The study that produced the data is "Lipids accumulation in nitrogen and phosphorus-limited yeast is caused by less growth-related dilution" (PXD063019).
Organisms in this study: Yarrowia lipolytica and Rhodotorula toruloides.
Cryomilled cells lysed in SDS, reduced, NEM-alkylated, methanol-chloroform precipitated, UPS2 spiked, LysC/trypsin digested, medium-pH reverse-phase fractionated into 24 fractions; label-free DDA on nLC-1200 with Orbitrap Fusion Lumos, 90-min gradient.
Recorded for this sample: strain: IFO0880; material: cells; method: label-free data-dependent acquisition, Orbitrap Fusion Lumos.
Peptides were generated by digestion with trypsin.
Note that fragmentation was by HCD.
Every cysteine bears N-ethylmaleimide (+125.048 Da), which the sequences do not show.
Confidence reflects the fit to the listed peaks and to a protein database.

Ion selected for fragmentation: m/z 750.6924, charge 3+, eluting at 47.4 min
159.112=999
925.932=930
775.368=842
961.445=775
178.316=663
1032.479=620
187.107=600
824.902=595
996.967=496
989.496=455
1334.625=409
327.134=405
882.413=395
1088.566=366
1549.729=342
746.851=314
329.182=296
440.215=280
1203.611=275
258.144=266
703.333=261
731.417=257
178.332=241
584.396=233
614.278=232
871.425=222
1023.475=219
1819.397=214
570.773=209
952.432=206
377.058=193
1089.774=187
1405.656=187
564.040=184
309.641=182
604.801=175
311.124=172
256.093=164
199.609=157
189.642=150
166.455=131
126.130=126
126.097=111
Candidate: SVAAASDVGSAMDVEEGATAAGRK 99%
Mods: none | Monoisotopic mass: 2249.0594 Da | Intensity explained: 69% | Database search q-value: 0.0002 | Measured neutral mass: 2249.055 Da | Stretches of unproven order: S1-V2, G17-K24
Fragment assignments: [(159.112, "a2"), (187.107, "b2"), (258.144, "b3"), (329.182, "b4"), (703.333, "y14^2"), (731.417, "y8"), (746.851, "y15^2"), (775.368, "y16^2"), (824.902, "y17^2"), (882.413, "y18^2"), (925.932, "y19^2"), (952.432, "y20-18^2"), (961.445, "y20^2"), (989.496, "y10"), (996.967, "y21^2"), (1023.475, "y22-18^2"), (1032.479, "y22^2"), (1088.566, "y11"), (1203.611, "y12"), (1334.625, "y13"), (1405.656, "y14"), (1549.729, "y16")]